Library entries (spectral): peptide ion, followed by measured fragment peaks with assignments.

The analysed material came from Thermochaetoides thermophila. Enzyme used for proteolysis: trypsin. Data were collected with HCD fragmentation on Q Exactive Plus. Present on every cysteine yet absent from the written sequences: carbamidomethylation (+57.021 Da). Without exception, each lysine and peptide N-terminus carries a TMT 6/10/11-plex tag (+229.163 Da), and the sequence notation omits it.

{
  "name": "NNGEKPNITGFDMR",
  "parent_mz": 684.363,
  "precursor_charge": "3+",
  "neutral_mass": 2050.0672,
  "peaks": [[136.075,17],[158.092,4,"y1-NH3"],[169.133,4],[173.462,4],[173.472,5],[175.119,13,"y1"],[230.170,26,"tag ion"],[248.180,11],[289.132,4,"y2-NH3"],[306.158,100,"y2"],[330.217,7],[344.211,5,"b1"],[359.028,5],[376.275,13],[393.233,9],[443.139,4],[463.307,22],[473.327,4],[487.294,5],[501.292,21,"b5(2+)"],[517.618,4],[549.967,5],[550.302,7],[561.323,21],[562.375,8],[605.341,4],[606.840,11,"b7(2+)"],[625.275,3,"y5"],[644.319,8,"b4"],[649.383,8],[659.428,34],[662.390,6],[662.855,9],[663.383,7,"b8(2+)"],[669.400,4],[678.354,6,"precursor-H2O(3+)"],[678.688,12,"precursor-NH3(3+)"],[704.385,5,"y10(2+)"],[713.906,10,"b9(2+)"],[726.325,5,"y6"],[742.418,8,"b10(2+)"],[773.406,4],[773.473,5],[784.441,4],[815.950,7,"b11(2+)"],[844.446,4],[854.943,4],[864.951,11,"b12-NH3(2+)"],[872.964,9],[873.463,86,"b12(2+)"],[911.458,8],[938.970,7],[939.459,8],[939.969,10],[946.973,7],[947.476,27],[948.981,48],[1003.460,5],[1050.502,14,"y9"],[1060.469,4],[1099.496,3],[1117.498,20],[1394.603,5],[1591.807,4]]
}
How sure: 99%

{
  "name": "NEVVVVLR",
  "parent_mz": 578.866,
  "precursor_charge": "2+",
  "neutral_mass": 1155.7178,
  "peaks": [[110.071,10],[112.087,3,"imm. R-NH3"],[116.070,3],[120.081,3],[136.075,3],[156.113,4],[158.092,9,"y1-NH3"],[173.149,3],[173.466,7],[175.119,81,"y1"],[176.159,3],[185.165,3,"internal VL-CO"],[188.159,2],[199.144,3,"internal VV"],[213.159,4,"internal VL"],[230.170,31,"tag ion"],[247.196,2],[248.180,9],[271.176,20,"y2-NH3"],[286.665,3],[288.202,5,"y2"],[316.218,5,"a1"],[336.199,8],[344.212,14,"b1"],[365.237,3],[370.244,9,"y3-NH3"],[376.275,7],[385.733,6],[387.270,4,"y3"],[445.260,8,"a2"],[469.312,3,"y4-NH3"],[473.255,29,"b2"],[486.339,6,"y4"],[528.805,3],[544.329,5,"a3"],[569.860,10,"precursor-H2O(2+)"],[570.354,25,"precursor-NH3(2+)"],[572.323,42,"b3"],[585.407,12,"y5"],[640.297,4],[643.397,5,"a4"],[657.912,5],[670.389,5],[671.391,79,"b4"],[684.475,24,"y6"],[742.466,5,"a5"],[753.368,3],[756.326,2],[769.460,4],[770.460,100,"b5"],[813.518,17,"y7"],[841.536,4,"a6"],[861.460,3],[868.528,3],[869.528,65,"b6"],[910.530,3],[927.563,21],[981.564,4],[982.611,17,"b7"],[984.583,7],[998.600,29],[999.598,88],[1001.607,67],[1002.607,73]]
}
How sure: 99%

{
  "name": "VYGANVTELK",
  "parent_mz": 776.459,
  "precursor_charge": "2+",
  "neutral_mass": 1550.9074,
  "peaks": [[110.071,4],[173.149,9],[173.468,35],[175.118,10],[175.156,4],[176.159,5],[186.152,4],[230.169,100,"tag ion"],[248.179,13],[301.206,5],[301.243,47,"a1"],[329.237,76,"b1"],[376.275,47,"y1"],[414.290,4],[464.306,6,"a2"],[473.327,7],[489.359,41,"y2"],[492.301,33,"b2"],[521.322,9,"a3"],[549.321,18,"b3"],[571.317,4],[592.366,9,"a4"],[600.392,4,"y3-H2O"],[618.402,24,"y3"],[620.358,21,"b4"],[706.408,5,"a5"],[708.874,5],[719.449,50,"y4"],[724.405,4],[734.402,41,"b5"],[743.915,77],[753.955,4],[754.446,9],[754.947,12],[767.455,20,"precursor-H2O(2+)"],[767.949,34,"precursor-NH3(2+)"],[774.423,5],[805.474,6,"a6"],[818.516,18,"y5"],[831.464,5],[833.471,31,"b6"],[865.980,4],[932.560,24,"y6"],[934.517,18,"b7"],[1003.599,14,"y7"],[1035.562,6,"a8"],[1045.551,9,"b8-H2O"],[1060.619,44,"y8"],[1063.558,43,"b8"],[1176.641,22,"b9"],[1194.651,8],[1222.674,4],[1223.680,94,"y9"],[1322.755,26],[1329.695,4],[1330.697,6],[1331.705,10],[1376.770,4],[1377.757,5],[1379.773,10],[1393.788,19],[1394.787,63],[1396.795,66],[1397.793,99]]
}
How sure: 99%

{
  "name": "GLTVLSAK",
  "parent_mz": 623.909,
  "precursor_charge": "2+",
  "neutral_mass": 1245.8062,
  "peaks": [[136.075,6],[157.097,7],[173.149,6],[173.460,9],[173.470,62],[175.118,6],[228.133,7],[230.170,56,"tag ion"],[248.180,11],[271.139,16],[287.191,9,"b1"],[363.177,11],[372.280,11,"a2"],[376.274,40,"y1"],[384.224,6],[400.274,20,"b2"],[447.312,14,"y2"],[459.310,8],[463.304,6],[463.806,6],[487.271,7],[489.357,14],[501.322,29,"b3"],[534.343,28,"y3"],[536.305,9],[552.776,5],[572.395,11,"a4"],[582.382,5,"b4-H2O"],[586.338,6],[587.341,7],[595.321,6],[600.391,27,"b4"],[602.444,5],[602.641,5],[602.884,51],[609.319,5],[614.904,9,"precursor-H2O(2+)"],[615.404,9,"precursor-H2O(2+)+i"],[615.870,13],[633.356,7],[647.429,41,"y4"],[673.837,18],[685.482,5,"a5"],[690.381,8],[713.475,32,"b5"],[722.362,5],[746.499,17,"y5"],[756.407,5],[757.403,6],[757.474,19],[787.447,9],[800.506,21,"b6"],[847.547,26,"y6"],[871.548,11,"b7"],[885.594,21],[889.552,7],[900.539,6],[960.628,9,"y7"],[1017.651,17],[1074.677,8],[1088.682,19],[1089.685,50],[1091.697,68],[1092.694,100]]
}
How sure: 99%

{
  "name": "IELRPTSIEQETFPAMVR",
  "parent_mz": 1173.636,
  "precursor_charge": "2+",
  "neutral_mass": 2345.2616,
  "peaks": [[138.054,8],[149.488,6],[149.513,8],[149.519,8],[149.525,8],[149.531,8],[149.537,18],[149.544,31],[149.550,32],[149.558,79],[149.564,27],[149.571,24],[149.577,17],[149.583,11],[149.590,7],[149.596,8],[149.602,8],[149.608,5],[173.467,43],[175.118,27,"y1"],[230.169,27,"tag ion"],[248.180,42],[320.851,6],[343.252,9,"b1"],[376.276,7],[397.800,6],[397.829,5],[472.296,8,"b2"],[547.531,6],[556.291,8,"y5-NH3"],[699.458,6],[724.454,9,"b4-NH3"],[741.481,14,"b4"],[763.423,8,"b11(2+)"],[803.660,5],[804.935,9,"b12-H2O(2+)"],[813.944,12,"b12(2+)"],[821.430,15,"y7"],[837.132,5],[873.480,6],[887.480,10,"b13(2+)"],[936.002,5,"b14(2+)"],[937.988,32,"y16(2+)"],[972.027,11],[997.076,5],[1020.036,6],[1037.045,6,"b16(2+)"],[1078.534,12,"y9"],[1086.582,5,"b17(2+)"],[1087.067,6],[1135.679,5],[1143.619,16],[1151.622,25],[1153.594,7],[1156.121,9],[1164.629,26,"precursor-H2O(2+)"],[1165.124,100,"precursor-NH3(2+)"],[1253.123,6],[1260.661,6],[1268.730,8,"b9"],[1295.960,5],[1320.646,5,"y11"],[1588.805,5],[1605.793,20,"y14"]]
}
How sure: 99%